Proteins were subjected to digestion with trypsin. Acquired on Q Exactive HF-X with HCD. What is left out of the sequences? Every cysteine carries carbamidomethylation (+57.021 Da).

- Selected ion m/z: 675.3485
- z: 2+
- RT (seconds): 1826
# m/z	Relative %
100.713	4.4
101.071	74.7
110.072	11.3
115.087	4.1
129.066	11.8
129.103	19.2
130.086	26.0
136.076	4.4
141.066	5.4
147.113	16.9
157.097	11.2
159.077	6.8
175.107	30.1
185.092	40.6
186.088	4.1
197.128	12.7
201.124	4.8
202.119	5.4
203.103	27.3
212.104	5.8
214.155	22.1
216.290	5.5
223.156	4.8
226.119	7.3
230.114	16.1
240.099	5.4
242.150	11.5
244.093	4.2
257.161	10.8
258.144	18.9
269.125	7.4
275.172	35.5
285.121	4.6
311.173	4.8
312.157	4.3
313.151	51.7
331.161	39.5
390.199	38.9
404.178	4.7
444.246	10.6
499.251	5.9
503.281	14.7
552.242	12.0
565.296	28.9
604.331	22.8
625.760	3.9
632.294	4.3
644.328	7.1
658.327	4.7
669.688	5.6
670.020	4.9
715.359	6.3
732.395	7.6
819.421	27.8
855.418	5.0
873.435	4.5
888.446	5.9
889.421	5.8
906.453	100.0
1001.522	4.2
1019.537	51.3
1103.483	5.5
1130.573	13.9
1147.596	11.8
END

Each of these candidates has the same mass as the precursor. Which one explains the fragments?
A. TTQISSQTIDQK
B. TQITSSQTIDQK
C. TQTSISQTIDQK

Candidate A: TTQISSQTIDQK. The number of matched b and y ions is 13 for A, 10 for B and 10 for C.

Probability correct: 99%
Assignments: y1 (147.113); y2 (275.172); y3 (390.199); y4 (503.281); y5 (604.331); y6 (732.395); y7 (819.421); y8 (906.453); y9 (1019.537); y10 (1147.596); b2 (203.103); b3 (331.161); b4 (444.246); y1-18 (129.103); y1-17 (130.086); y2-18 (257.161); y2-17 (258.144); y6-17 (715.359); y8-18 (888.446); y8-17 (889.421); y9-18 (1001.522); y10-17 (1130.573); y10-18^2 (565.296); b2-18 (185.092); b3-18 (313.151); a2 (175.107); internal-IS (201.124); internal-TQ-28 (202.119); internal-TQ-18 (212.104); internal-QI-28 (214.155); internal-TQ (230.114); internal-QI (242.150); internal-DQ (244.093); internal-SSQT (404.178); imm. Q (101.071)